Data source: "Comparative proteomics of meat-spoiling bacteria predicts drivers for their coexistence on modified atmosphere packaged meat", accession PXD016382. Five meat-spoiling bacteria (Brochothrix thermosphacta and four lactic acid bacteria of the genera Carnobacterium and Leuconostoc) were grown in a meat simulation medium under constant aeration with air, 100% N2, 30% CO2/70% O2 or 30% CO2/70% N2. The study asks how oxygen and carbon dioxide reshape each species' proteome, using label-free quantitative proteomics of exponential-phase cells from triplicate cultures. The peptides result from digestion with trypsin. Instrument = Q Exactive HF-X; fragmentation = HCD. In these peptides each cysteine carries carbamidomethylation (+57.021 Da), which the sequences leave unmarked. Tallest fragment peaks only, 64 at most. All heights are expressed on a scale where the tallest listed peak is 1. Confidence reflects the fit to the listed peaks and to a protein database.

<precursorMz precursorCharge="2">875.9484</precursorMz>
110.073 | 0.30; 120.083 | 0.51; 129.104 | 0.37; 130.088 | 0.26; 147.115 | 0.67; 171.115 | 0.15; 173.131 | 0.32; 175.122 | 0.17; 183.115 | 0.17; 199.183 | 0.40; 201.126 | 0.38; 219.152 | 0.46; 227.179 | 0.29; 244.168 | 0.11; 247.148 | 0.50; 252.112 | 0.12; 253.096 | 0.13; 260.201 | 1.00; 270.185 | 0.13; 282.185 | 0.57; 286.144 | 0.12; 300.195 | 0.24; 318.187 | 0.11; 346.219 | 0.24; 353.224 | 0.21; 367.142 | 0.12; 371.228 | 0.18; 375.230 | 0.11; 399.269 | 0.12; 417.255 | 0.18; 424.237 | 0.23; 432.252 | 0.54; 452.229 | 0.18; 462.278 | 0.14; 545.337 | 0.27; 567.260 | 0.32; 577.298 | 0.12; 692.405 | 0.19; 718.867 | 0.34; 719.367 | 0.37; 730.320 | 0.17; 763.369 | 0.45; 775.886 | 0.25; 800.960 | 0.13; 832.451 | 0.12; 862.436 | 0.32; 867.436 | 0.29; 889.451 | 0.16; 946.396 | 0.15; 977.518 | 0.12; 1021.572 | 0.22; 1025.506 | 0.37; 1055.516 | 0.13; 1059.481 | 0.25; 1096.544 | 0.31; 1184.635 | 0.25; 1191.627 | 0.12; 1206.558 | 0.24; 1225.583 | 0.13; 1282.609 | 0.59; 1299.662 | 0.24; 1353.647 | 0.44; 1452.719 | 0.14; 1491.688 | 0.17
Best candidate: SLNHDYSELFIGDIK
Certainty: 99%
Molecular formula: C79H119N19O26
Mass error: +14.2 ppm
Bond coverage: 12 of 14
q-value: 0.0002
Order not fixed by the main ion series: S1-L2, S7-E8
Fragment annotation:
110.073 | 0.30 "Imm-H"; 120.083 | 0.51 "Imm-F"; 129.104 | 0.37 "y1-H2O"; 130.088 | 0.26 "y1-NH3"; 147.115 | 0.67 "y1"; 171.115 | 0.15 "internal IG"; 173.131 | 0.32 "a2"; 175.122 | 0.17 "?"; 183.115 | 0.17 "b2-H2O"; 199.183 | 0.40 "?"; 201.126 | 0.38 "b2"; 219.152 | 0.46 "?"; 227.179 | 0.29 "?"; 244.168 | 0.11 "?"; 247.148 | 0.50 "?"; 252.112 | 0.12 "internal NH"; 253.096 | 0.13 "internal HD"; 260.201 | 1.00 "y2"; 270.185 | 0.13 "?"; 282.185 | 0.57 "?"; 286.144 | 0.12 "internal IGD"; 300.195 | 0.24 "?"; 318.187 | 0.11 "internal FIG"; 346.219 | 0.24 "?"; 353.224 | 0.21 "?"; 367.142 | 0.12 "internal NHD"; 371.228 | 0.18 "?"; 375.230 | 0.11 "y3"; 399.269 | 0.12 "?"; 417.255 | 0.18 "?"; 424.237 | 0.23 "a4"; 432.252 | 0.54 "y4"; 452.229 | 0.18 "b4"; 462.278 | 0.14 "?"; 545.337 | 0.27 "y5"; 567.260 | 0.32 "b5"; 577.298 | 0.12 "?"; 692.405 | 0.19 "y6"; 718.867 | 0.34 "y12++"; 719.367 | 0.37 "y12++ isotope"; 730.320 | 0.17 "b6"; 763.369 | 0.45 "?"; 775.886 | 0.25 "y13++"; 800.960 | 0.13 "?"; 832.451 | 0.12 "?"; 862.436 | 0.32 "?"; 867.436 | 0.29 "prec-NH3++"; 889.451 | 0.16 "?"; 946.396 | 0.15 "b8"; 977.518 | 0.12 "?"; 1021.572 | 0.22 "y9"; 1025.506 | 0.37 "?"; 1055.516 | 0.13 "?"; 1059.481 | 0.25 "b9"; 1096.544 | 0.31 "?"; 1184.635 | 0.25 "y10"; 1191.627 | 0.12 "?"; 1206.558 | 0.24 "b10"; 1225.583 | 0.13 "?"; 1282.609 | 0.59 "?"; 1299.662 | 0.24 "y11"; 1353.647 | 0.44 "?"; 1452.719 | 0.14 "?"; 1491.688 | 0.17 "b13"
Probable co-eluting peptide: VTVVAGEAYVGEDSSIR, 2+, precursor 876.46. Ions: y1 175.122, b3 300.195, b4 399.269, y5 577.298, y7 763.369, y8 862.436, y9 1025.506, y10 1096.544, y11 1225.583, y12 1282.609, y13 1353.647, y14 1452.719